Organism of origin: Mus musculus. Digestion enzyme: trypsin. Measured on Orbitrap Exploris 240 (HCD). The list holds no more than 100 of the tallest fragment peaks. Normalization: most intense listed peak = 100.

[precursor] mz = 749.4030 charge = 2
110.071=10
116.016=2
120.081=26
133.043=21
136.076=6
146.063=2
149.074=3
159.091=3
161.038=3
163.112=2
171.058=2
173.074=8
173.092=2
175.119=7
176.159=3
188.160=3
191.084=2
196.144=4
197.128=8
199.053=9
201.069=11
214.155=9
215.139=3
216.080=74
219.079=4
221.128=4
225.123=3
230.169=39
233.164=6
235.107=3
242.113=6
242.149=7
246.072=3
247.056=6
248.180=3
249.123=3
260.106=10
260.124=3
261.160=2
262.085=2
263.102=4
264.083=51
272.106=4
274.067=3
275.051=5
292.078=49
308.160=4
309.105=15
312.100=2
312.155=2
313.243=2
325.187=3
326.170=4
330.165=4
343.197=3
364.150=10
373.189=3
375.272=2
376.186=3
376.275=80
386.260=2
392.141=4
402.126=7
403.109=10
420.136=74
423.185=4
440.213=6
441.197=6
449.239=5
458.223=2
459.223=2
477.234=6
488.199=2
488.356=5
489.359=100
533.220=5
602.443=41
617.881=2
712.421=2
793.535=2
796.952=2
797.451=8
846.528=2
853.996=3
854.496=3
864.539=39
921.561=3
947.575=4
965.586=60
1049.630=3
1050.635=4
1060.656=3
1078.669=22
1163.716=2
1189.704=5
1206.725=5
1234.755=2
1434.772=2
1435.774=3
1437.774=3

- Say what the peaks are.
  376.275 → y1
489.359 → y2
602.443 → y3
864.539 → y5
965.586 → y6
1078.669 → y7
1206.725 → y8
292.078 → b2
420.136 → b3
533.220 → b4
846.528 → y5-H2O
947.575 → y6-H2O
1060.656 → y7-H2O
1189.704 → y8-NH3
274.067 → b2-H2O
402.126 → b3-H2O
403.109 → b3-NH3
133.043 → a1
264.083 → a2
392.141 → a3
197.128 → LT-H2O internal
214.155 → QL-CO internal
215.139 → LT internal
233.164 → FI-CO internal
235.107 → DF-CO internal
242.149 → QL internal
260.106 → MQ internal
261.160 → FI internal
263.102 → DF internal
312.155 → LTD-H2O internal
325.187 → QLT-H2O internal
330.165 → LTD internal
343.197 → QLT internal
364.150 → TDF internal
373.189 → MQL internal
376.186 → DFI internal
458.223 → QLTD internal
477.234 → LTDF internal
120.081 → immonium F
230.169 → intact tag

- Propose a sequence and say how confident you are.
  C[Carbamidomethyl]MQLTDFILK[TMT6plex]
Estimated probability: 0.99